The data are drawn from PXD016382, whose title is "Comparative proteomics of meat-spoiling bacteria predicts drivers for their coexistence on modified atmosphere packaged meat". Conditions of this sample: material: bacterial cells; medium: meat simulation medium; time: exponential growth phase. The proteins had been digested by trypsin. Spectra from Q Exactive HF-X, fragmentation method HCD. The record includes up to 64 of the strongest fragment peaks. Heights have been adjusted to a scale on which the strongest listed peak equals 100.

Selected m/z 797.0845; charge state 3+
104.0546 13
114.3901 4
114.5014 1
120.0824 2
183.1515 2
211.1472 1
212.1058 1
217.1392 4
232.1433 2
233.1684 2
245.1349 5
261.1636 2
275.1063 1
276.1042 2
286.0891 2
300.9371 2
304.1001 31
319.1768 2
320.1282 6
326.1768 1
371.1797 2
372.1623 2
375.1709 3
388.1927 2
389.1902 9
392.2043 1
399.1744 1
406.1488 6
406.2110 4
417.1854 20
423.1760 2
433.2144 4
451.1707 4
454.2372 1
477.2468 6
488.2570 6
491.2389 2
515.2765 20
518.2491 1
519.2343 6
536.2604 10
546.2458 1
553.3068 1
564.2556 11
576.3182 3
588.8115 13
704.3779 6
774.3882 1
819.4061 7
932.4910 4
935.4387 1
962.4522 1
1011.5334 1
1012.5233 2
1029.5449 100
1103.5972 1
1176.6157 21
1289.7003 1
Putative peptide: IGAYHFTTLVPNLGMVQAEDGR (confidence 60%)
Measured neutral mass: 2388.232 Da
What each peak is: imm. M at 104.0546, imm. F at 120.0824, y2 at 232.1433, y7 at 774.3882, y9 at 962.4522, b10 at 1103.5972